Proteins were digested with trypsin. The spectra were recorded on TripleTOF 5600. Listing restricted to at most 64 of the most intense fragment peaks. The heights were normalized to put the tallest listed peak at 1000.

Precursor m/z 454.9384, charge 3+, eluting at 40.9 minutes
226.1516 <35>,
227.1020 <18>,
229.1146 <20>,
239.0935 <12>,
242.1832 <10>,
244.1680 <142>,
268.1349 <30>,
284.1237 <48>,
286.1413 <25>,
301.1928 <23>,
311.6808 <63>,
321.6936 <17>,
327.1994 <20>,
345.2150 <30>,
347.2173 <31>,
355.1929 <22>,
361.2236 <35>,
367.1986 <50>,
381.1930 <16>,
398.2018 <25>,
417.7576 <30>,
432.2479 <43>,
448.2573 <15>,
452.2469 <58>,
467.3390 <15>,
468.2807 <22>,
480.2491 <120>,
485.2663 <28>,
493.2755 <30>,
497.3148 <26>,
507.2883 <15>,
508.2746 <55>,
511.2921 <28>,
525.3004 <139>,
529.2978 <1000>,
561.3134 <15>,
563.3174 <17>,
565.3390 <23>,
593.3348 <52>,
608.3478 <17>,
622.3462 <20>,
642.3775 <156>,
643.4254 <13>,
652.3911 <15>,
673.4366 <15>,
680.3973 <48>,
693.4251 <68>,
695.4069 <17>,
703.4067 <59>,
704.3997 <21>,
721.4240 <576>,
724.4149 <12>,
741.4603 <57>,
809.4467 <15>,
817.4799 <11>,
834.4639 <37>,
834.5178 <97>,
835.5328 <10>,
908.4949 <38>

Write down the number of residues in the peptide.
Residues: 13.

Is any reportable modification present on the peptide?
No modification to report.

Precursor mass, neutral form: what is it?
1361.793 Da, the result of (m/z minus 1.00728) times 3.

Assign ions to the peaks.
internal PE	227.1020
b2	242.1832
y2	244.1680
internal PEG	284.1237
internal PST	286.1413
b6²⁺	311.6808
y6²⁺	321.6936
y3-H2O	327.1994
y3	345.2150
b8²⁺	417.7576
y4	432.2479
y9²⁺	448.2573
b4	468.2807
b5-H2O	507.2883
b5-NH3	508.2746
y5-H2O	511.2921
b5	525.3004
y5	529.2978
y11²⁺	561.3134
b6	622.3462
y6	642.3775
a7	693.4251
b7-H2O	703.4067
b7-NH3	704.3997
b7	721.4240
y7-NH3	724.4149
y7	741.4603
b8-NH3	817.4799
b8	834.5178

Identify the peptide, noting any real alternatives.
1. KIPEGPVLPSTPK - 0.99

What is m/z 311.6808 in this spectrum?
m/z 311.6808: b6²⁺, the first 6 residues (KIPEGP), charge 2+.

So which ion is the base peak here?
The ion observed at m/z 529.2978 is y5. It represents the last 5 residues (PSTPK), charge 1+.